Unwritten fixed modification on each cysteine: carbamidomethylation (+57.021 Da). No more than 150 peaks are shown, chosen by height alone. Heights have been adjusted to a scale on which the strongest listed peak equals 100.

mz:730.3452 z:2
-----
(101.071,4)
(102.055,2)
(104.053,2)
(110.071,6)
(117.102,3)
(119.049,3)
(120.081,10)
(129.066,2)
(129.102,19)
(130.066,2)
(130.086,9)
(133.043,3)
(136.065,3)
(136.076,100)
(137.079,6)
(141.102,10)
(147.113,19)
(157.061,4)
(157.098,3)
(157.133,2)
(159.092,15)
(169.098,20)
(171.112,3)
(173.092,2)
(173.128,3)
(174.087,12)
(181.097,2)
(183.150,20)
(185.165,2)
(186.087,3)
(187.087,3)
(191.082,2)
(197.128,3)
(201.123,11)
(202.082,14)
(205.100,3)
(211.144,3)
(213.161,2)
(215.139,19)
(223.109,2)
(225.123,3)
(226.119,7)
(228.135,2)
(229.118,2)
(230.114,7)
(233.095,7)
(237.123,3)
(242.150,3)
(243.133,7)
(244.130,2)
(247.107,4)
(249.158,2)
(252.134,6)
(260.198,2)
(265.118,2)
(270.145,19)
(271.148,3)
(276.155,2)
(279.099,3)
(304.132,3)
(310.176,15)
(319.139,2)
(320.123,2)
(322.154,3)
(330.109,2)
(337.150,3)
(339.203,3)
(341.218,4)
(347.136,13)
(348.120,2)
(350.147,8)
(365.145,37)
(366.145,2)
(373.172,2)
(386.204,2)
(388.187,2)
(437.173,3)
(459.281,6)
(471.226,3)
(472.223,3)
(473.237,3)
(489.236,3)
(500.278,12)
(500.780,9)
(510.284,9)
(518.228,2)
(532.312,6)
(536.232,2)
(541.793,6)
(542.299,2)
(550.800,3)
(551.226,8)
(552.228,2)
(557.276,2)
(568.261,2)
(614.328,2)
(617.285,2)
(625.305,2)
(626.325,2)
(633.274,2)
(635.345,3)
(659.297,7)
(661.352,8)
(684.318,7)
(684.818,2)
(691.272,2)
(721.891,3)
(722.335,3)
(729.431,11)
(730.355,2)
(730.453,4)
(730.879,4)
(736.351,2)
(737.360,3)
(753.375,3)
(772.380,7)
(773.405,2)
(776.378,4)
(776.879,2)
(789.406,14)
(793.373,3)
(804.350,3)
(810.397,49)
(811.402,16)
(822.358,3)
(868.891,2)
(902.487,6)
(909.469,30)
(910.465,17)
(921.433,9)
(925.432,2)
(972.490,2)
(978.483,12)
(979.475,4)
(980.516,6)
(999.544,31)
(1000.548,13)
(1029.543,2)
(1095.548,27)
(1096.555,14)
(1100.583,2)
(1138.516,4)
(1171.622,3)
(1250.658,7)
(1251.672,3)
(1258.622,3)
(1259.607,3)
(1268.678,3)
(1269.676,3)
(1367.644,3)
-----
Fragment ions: y1 (147.113), y2 (310.176), y6 (753.375), y7 (810.397), y8 (909.469), y9 (1095.548), y10 (1258.622), b2 (202.082), b3 (365.145), b4 (551.226), y1-H2O (129.102), y1-NH3 (130.086), y6-NH3 (736.351), y7-NH3 (793.373), b3-H2O (347.136), b3-NH3 (348.120), b5-NH3 (633.274), a2 (174.087), a3 (337.150), int(VG) (157.098), int(SI-CO) (173.128), int(GQ) (186.087), int(SI) (201.123), int(YW-CO) (322.154), int(YW) (350.147), imm. Q (101.071), imm. Y (136.076), imm. W (159.092), imm. Y iso1 (137.079), b4 iso1 (552.228), y7 iso1 (811.402), y8 iso1 (910.465), y9 iso1 (1096.555)
Peptide call: NSYWVGQDSIYK
Confidence in the match: secure, 99%
Alternative assignments: none
Molecular formula: C67H94N16O21
Monoisotopic mass: 1458.6779 Da
Error: -1.4 ppm
Cleavages seen: 7 of 11
Protein: Ribosomal protein L15 (NEMVEDRAFT_v1g194235, A7SWD4)
Neutral mass: 1458.676 Da
Peptide ends: one end was not made by the enzyme
Residues whose order the peaks leave open: N1-S2, Q7-I10

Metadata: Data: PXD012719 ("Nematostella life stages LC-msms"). Organism(s): Nematostella vectensis. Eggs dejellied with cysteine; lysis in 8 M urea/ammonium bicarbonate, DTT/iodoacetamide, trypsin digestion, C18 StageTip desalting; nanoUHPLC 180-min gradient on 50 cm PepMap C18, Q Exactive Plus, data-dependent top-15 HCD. The proteins had been digested by trypsin. Ion dissociation was performed by HCD.